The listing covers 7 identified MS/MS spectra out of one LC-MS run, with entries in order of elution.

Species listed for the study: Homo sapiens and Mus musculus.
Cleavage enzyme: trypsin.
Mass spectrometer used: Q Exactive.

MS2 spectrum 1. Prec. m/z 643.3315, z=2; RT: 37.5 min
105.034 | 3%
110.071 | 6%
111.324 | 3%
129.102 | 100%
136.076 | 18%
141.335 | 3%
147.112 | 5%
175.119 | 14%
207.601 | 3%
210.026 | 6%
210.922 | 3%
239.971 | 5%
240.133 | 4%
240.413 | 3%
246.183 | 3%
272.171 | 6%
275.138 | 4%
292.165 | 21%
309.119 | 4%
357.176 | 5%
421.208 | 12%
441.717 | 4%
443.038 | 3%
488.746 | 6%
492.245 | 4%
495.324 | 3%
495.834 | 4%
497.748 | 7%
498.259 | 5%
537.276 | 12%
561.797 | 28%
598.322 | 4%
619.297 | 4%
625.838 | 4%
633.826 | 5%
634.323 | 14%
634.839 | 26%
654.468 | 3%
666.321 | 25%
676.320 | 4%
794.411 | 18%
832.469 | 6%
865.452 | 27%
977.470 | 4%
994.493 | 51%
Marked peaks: 994.49 (y(8)), 561.80 (y(9)^2+), 865.45 (y(7)), 666.32 (y(5)), 292.17 (b(2)), 794.41 (y(6)), 136.08 (imm Y), 175.12 (y(1)), 634.32 (precursor-H2O^2+), 421.21 (b(3)), 537.28 (y(4)), 497.75 (y(8)^2+), 488.75 (y(8)-H2O^2+), 492.25 (b(4)), 977.47 (y(8)-NH3), 275.14 (b(2)-NH3)
Top hit: YKEAKESFQR
How sure: almost certain
Competing matches: none close
Explained intensity: 53%; Bond coverage: 7 of 9; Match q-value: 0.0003

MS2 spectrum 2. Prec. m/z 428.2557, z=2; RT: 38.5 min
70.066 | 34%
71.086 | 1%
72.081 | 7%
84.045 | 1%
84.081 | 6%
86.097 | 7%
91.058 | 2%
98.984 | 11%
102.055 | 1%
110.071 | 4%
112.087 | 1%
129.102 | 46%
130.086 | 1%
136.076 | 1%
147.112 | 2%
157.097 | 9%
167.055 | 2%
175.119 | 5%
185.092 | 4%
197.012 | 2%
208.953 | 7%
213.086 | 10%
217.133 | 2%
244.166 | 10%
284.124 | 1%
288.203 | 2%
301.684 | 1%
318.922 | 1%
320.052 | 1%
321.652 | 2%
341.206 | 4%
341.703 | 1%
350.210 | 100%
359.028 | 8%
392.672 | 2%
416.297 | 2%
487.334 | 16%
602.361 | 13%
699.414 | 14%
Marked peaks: 350.21 (y(6)^2+), 129.10 (a(2)), 70.07 (imm P), 487.33 (y(4)), 699.41 (y(6)), 602.36 (y(5)), 213.09 (int. PD), 157.10 (b(2)), 86.10 (imm L/I), 72.08 (imm V), 84.08 (imm K-NH3), 175.12 (y(1)), 185.09 (int. PD-CO), 288.20 (y(2)), 416.30 (y(3)), 301.68 (y(5)^2+), 284.12 (int. PDA), 112.09 (imm R-NH3)
Top hit: GVPDAKIR
How sure: almost certain
Competing matches: none close
Explained intensity: 81%; Bond coverage: 6 of 7; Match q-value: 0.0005

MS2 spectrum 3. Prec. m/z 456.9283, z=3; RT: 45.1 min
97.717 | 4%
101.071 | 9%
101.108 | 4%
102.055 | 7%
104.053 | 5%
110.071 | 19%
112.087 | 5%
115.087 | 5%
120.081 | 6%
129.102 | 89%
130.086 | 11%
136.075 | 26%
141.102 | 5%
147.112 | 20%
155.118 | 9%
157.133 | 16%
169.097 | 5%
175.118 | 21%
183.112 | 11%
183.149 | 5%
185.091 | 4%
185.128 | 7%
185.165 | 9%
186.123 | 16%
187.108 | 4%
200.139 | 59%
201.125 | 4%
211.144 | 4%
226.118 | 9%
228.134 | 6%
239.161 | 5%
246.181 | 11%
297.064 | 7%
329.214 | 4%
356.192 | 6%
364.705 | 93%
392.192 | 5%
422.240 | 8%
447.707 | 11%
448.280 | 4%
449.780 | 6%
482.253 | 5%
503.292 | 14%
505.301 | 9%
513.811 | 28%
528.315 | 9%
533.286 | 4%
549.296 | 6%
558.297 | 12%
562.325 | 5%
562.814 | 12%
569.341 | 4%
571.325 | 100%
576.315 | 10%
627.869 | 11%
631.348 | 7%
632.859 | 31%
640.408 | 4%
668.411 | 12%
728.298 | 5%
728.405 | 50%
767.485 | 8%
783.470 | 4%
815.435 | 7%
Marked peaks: 571.33 (y(9)^2+), 200.14 (a(2)), 513.81 (y(8)^2+), 175.12 (y(1)), 562.81 (y(9)-NH3^2+), 627.87 (y(10)^2+), 101.07 (imm Q), 505.30 (y(8)-NH3^2+), 228.13 (b(2)), 449.78 (y(7)^2+), 112.09 (imm R-NH3), 562.33 (y(9)-H2O^2+), 329.21 (y(5)^2+), 101.11 (imm K)
Top hit: NIDQQIKTRPR
How sure: almost certain
Competing matches: none close
Explained intensity: 30%; Bond coverage: 6 of 10; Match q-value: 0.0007

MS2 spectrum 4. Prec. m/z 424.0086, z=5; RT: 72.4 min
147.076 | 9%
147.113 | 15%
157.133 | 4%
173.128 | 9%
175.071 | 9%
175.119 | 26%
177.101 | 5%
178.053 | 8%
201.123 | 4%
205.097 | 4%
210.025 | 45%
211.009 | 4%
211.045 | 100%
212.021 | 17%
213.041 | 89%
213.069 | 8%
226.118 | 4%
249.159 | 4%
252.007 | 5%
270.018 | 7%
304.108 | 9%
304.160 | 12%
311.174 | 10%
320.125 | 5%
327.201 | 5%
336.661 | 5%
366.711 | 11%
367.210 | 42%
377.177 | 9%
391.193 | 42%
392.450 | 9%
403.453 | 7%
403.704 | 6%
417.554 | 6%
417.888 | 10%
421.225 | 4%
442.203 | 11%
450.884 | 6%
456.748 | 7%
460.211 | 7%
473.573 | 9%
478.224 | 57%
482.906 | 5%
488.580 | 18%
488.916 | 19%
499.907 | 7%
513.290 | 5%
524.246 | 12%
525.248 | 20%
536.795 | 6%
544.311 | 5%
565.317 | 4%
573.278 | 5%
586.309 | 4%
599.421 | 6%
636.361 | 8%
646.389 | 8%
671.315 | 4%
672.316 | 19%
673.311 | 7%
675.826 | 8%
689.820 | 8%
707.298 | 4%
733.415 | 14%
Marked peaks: 478.22 (y(4)), 391.19 (y(3)), 175.12 (y(1)), 304.16 (y(2)), 460.21 (y(4)-H2O), 673.31 (b(12)-NH3^2+), 177.10 (a(2)), 320.13 (b(3)), 205.10 (b(2))
Top hit: FGDYNKEVHKSGYLSSER
How sure: highly likely
Competing matches: none close
Explained intensity: 19%; Bond coverage: 6 of 17; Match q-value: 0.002

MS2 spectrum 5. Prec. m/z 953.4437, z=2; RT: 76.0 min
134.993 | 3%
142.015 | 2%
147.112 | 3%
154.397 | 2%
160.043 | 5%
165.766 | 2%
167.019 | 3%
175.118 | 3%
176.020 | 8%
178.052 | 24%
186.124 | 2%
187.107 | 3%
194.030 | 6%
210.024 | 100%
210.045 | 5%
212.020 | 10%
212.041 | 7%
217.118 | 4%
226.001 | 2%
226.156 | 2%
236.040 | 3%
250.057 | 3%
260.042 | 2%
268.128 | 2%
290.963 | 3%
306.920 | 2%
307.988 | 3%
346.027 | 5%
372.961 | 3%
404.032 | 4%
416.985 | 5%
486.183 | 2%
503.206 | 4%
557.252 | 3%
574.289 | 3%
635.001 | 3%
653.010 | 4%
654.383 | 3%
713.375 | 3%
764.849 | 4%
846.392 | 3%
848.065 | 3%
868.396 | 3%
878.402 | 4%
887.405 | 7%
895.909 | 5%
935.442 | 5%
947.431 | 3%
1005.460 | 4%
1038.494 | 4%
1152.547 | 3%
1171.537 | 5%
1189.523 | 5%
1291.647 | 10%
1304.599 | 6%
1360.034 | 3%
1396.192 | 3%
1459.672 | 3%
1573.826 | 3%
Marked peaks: 887.41 (b(17)-NH3^2+), 1304.60 (y(12)), 895.91 (b(17)^2+), 1038.49 (b(10)), 764.85 (b(14)-NH3^2+), 217.12 (y(2)), 503.21 (b(5)), 1005.46 (y(9)), 868.40 (y(8)), 187.11 (b(2)), 486.18 (b(5)-NH3)
Top hit: VSSDNVADLHEKYSGSTP
How sure: highly likely
Competing matches: none close
Explained intensity: 14%; Bond coverage: 7 of 17; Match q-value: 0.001

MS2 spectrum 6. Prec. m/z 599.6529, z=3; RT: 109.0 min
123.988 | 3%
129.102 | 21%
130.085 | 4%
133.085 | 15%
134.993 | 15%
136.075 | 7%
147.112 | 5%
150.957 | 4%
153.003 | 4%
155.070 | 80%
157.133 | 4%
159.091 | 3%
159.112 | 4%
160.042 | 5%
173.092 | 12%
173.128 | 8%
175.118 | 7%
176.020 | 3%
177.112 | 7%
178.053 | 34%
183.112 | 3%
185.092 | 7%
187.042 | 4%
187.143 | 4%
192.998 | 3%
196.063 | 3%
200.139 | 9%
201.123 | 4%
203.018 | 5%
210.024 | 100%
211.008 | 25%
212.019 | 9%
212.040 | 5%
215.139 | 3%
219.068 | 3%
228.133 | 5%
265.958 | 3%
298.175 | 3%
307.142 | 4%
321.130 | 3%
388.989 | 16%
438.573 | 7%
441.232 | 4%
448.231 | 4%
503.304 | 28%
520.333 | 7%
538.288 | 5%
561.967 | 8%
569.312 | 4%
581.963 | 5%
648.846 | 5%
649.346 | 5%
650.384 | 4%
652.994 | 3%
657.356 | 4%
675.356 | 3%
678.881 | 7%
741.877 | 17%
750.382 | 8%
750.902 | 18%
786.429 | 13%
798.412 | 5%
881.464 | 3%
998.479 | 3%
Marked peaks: 741.88 (y(12)-NH3^2+), 750.38 (y(12)^2+), 561.97 (y(14)^3+), 185.09 (b(2)), 175.12 (y(1)), 649.35 (y(10)-NH3^2+ iso1), 538.29 (y(13)^3+), 648.85 (y(10)-NH3^2+), 798.41 (y(13)-NH3^2+), 657.36 (y(10)^2+), 448.23 (y(3)), 298.18 (b(3)), 675.36 (b(12)^2+)
Top hit: (+42.01)-AALGEPVRLERDIC(+57.02)R
How sure: highly likely
Competing matches: none close
Explained intensity: 13%; Bond coverage: 6 of 14; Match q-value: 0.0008

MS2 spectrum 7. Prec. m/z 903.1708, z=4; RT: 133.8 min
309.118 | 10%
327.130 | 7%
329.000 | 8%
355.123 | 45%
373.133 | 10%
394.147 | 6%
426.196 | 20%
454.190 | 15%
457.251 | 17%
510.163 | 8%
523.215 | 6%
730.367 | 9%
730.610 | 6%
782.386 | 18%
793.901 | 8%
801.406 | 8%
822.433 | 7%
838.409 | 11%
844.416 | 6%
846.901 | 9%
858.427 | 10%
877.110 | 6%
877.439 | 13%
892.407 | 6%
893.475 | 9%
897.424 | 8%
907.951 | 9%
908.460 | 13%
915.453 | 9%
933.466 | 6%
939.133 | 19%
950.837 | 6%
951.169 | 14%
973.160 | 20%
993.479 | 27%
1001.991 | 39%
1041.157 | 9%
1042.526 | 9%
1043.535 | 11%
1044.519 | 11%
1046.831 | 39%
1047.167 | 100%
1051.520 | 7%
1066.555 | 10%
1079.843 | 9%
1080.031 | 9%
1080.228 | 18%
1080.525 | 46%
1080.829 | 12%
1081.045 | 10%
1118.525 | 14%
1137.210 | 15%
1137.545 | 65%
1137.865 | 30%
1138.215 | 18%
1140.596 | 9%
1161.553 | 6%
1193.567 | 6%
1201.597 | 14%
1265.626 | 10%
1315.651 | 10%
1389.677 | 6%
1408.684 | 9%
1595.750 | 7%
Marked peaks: 1047.17 (y(26)^3+ iso1), 1137.55 (y(19)^2+), 355.12 (b(4)-H2O), 1001.99 (y(16)^2+), 1046.83 (y(26)^3+), 993.48 (y(25)^3+), 939.13 (y(24)^3+), 782.39 (y(6)), 454.19 (b(5)-H2O), 1137.21 (y(29)^3+), 1201.60 (y(20)^2+), 877.44 (y(22)^3+ iso1), 908.46 (y(14)^2+ iso1), 1265.63 (y(21)^2+), 858.43 (y(13)^2+), 373.13 (b(4)), 1080.03 (y(18)^2+), 915.45 (y(23)^3+), 1079.84 (y(27)^3+), 907.95 (y(14)^2+), 1042.53 (y(17)-H2O^2+), 897.42 (y(7)), 793.90 (y(12)^2+), 801.41 (y(20)^3+), 510.16 (int. C(+57.02)YAD), 1051.52 (y(17)^2+), 877.11 (y(22)^3+)
Top hit: EAGDVC(+57.02)YADVQKDGVGMVEYLRKEDMEYALR
How sure: almost certain
Competing matches: none close
Explained intensity: 56%; Bond coverage: 18 of 30; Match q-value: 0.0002